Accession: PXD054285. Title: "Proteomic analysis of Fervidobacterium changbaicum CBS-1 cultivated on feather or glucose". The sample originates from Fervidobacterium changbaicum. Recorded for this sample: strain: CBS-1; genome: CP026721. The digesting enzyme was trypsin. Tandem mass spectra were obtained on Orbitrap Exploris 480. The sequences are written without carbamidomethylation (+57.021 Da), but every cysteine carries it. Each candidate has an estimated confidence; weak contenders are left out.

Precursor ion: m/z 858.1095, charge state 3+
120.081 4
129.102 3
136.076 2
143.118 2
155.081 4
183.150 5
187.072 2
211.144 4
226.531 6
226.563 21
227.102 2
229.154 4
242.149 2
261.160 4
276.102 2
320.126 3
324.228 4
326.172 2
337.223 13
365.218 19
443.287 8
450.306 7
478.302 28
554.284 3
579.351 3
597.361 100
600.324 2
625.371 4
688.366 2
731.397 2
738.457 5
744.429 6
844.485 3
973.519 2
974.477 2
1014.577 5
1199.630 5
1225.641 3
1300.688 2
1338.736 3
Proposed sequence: FGDVVGIVGIEGETPEELQTNIQK
Probability correct: 0.90
Runners-up: none in contention
Modifications: none
Formula: C113H182N28O40
Theoretical neutral mass: 2571.3068 Da
Error: -0.1 ppm
Share of listed intensity explained: 9%
Cleavages seen: 7 of 23
Protein: M42 family peptidase (CBS1_07220, A0AAE5XCM4)
Position in protein: 98-121
Labelled peaks:
120.081 4 imm. F
129.102 3 y1-H2O+
136.076 2 ?
143.118 2 ?
155.081 4 ?
183.150 5 ?
187.072 2 ?
211.144 4 ?
226.531 6 ?
226.563 21 ?
227.102 2 ?
229.154 4 ?
242.149 2 ?
261.160 4 ?
276.102 2 ?
320.126 3 b3+
324.228 4 ?
326.172 2 ?
337.223 13 ?
365.218 19 ?
443.287 8 ?
450.306 7 ?
478.302 28 ?
554.284 3 ?
579.351 3 ?
597.361 100 ?
600.324 2 y10++
625.371 4 ?
688.366 2 b7+
731.397 2 y6+
738.457 5 ?
744.429 6 ?
844.485 3 y7+
973.519 2 y8+
974.477 2 ?
1014.577 5 ?
1199.630 5 y10+
1225.641 3 ?
1300.688 2 y11+
1338.736 3 ?